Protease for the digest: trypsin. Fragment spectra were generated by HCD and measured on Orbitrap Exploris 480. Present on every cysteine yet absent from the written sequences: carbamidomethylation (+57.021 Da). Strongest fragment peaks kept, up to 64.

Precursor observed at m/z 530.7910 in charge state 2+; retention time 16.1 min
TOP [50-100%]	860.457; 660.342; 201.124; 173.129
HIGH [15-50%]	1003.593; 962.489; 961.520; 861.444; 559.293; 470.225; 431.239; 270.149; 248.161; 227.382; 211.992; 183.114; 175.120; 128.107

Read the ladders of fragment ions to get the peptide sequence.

The precursor sits at m/z 530.7910 with charge 2+, so the neutral mass is 1059.567 Da.

In the y series, reading runs from the C-terminus and begins at water plus a proton (19.018):
y1 175.120: +156.102 = R
y3 431.239: +256.119 = tentatively Q + Q
y4 559.293: +128.054 = Q
y5 660.342: +101.049 = T
y7 860.457: +200.115 = a gap consistent with L/I + S, or T + V
y8 961.520: +101.063 = T
From the last y ion to the intact peptide (MH+): 99.05 = V

Combined: VT[gap 200.115]TQ[gap 256.119]R. These steps give only the mass of each gap.

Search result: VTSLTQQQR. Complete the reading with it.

Gap 200.115 -> SL (200.116)
Gap 256.119 -> QQ (256.117)
Its calculated mass is 1059.567 Da, and the precursor gives 1059.567.

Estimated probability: 0.99
Interpreted peaks: a2 at 173.129, y1 at 175.120, b2-H2O at 183.114, b2 at 201.124, b3-H2O at 270.149, y3 at 431.239, y4 at 559.293, y5 at 660.342, y7 at 860.457, y8 at 961.520